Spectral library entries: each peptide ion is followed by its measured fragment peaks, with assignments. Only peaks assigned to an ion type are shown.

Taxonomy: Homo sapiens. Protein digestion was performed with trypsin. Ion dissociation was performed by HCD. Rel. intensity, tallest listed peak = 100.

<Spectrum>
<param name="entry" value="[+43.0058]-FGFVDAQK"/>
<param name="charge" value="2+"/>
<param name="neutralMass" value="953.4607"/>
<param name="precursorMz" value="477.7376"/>
<mass_to_charge>764.393 163.086 560.304 461.235 707.372 346.208 191.081 205.097 248.103 177.102 258.144 275.171 147.113 219.149 257.160 315.128 187.071 362.169 200.101 215.102 367.175 414.200 247.143 304.164 419.192 444.210 187.107 542.294 329.181 543.272 433.206</mass_to_charge>
<intensity>100 55 46 36 31 20 20 20 18 17 13 11 9 7 7 6 5 5 4 3 3 3 3 2 2 2 2 2 2 2 2</intensity>
<ann>"y7" "a1" "y5" "y4" "y6" "y3" "b1" "int. GF" "b2" "int. GF-28" "y2-17" "y2" "y1" "int. FV-28" "y2-18" "int. DAQ" "int. DA" "int. FVD" "int. AQ" "int. VD" "a3" "int. VDAQ" "int. FV" "int. GFV" "int. GFVD" "y4-17" "int. VD-28" "y5-18" "y3-17" "y5-17" "int. FVDA"</ann>
</Spectrum>
How sure: 0.99